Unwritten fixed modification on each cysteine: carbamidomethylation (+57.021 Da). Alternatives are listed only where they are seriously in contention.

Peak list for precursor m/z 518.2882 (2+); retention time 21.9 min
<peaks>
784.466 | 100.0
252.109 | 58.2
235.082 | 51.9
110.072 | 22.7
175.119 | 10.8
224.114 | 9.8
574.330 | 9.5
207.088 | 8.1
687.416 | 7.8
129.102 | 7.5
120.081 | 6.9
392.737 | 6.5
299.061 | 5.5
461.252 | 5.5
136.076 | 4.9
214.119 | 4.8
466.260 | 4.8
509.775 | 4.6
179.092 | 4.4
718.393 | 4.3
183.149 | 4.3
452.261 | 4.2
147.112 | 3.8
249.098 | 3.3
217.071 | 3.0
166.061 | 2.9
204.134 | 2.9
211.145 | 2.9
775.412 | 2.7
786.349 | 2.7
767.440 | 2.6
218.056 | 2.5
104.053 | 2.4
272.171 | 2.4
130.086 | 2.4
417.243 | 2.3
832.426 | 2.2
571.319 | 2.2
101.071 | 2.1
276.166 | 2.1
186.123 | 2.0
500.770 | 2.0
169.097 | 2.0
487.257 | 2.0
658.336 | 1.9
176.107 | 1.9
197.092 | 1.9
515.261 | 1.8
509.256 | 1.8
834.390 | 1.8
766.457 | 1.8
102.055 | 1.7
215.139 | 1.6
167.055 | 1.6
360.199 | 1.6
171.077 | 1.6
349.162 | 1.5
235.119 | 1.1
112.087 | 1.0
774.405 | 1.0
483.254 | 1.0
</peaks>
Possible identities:
1. NHPLLTGQR, 99%
PTMs: none
Calculated monoisotopic mass: 1034.5621 Da
Intensity explained: 71%
Backbone bonds with an ion: 5 of 8
Protein match: V-type proton ATPase catalytic subunit A (ATP6V1A, P38606)
Residues: 224-232
Taxon: Homo sapiens
Precursor neutral mass: 1034.562 Da
Cleavage: one end was not made by the enzyme
Fragment assignments:
<peaks>
784.466 | 100.0 y7
252.109 | 58.2 b2
235.082 | 51.9 b2-17
110.072 | 22.7 immonium H
175.119 | 10.8 y1
224.114 | 9.8 a2
574.330 | 9.5 y5
207.088 | 8.1 unassigned
687.416 | 7.8 y6
129.102 | 7.5 unassigned
120.081 | 6.9 unassigned
392.737 | 6.5 y7(2+)
299.061 | 5.5 unassigned
461.252 | 5.5 unassigned
136.076 | 4.9 unassigned
214.119 | 4.8 unassigned
466.260 | 4.8 unassigned
509.775 | 4.6 precursor-17(2+)
179.092 | 4.4 unassigned
718.393 | 4.3 unassigned
183.149 | 4.3 internal-PL-28
452.261 | 4.2 y8-18(2+)
147.112 | 3.8 unassigned
249.098 | 3.3 unassigned
217.071 | 3.0 unassigned
166.061 | 2.9 unassigned
204.134 | 2.9 unassigned
211.145 | 2.9 internal-PL
775.412 | 2.7 unassigned
786.349 | 2.7 unassigned
767.440 | 2.6 y7-17
218.056 | 2.5 unassigned
104.053 | 2.4 unassigned
272.171 | 2.4 unassigned
130.086 | 2.4 unassigned
417.243 | 2.3 unassigned
832.426 | 2.2 unassigned
571.319 | 2.2 unassigned
101.071 | 2.1 immonium Q
276.166 | 2.1 unassigned
186.123 | 2.0 unassigned
500.770 | 2.0 unassigned
169.097 | 2.0 unassigned
487.257 | 2.0 unassigned
658.336 | 1.9 unassigned
176.107 | 1.9 unassigned
197.092 | 1.9 unassigned
515.261 | 1.8 unassigned
509.256 | 1.8 unassigned
834.390 | 1.8 unassigned
766.457 | 1.8 y7-18
102.055 | 1.7 unassigned
215.139 | 1.6 internal-LT
167.055 | 1.6 unassigned
360.199 | 1.6 y3
171.077 | 1.6 unassigned
349.162 | 1.5 b3
235.119 | 1.1 internal-HP
112.087 | 1.0 immonium R-17
774.405 | 1.0 unassigned
483.254 | 1.0 unassigned
</peaks>

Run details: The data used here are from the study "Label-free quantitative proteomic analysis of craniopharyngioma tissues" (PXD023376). Taxonomy: Homo sapiens. Conditions of this sample: material: tumor tissue; clinical group: papillary craniopharyngioma. The proteins had been digested by trypsin. Measured on Q Exactive Plus (HCD).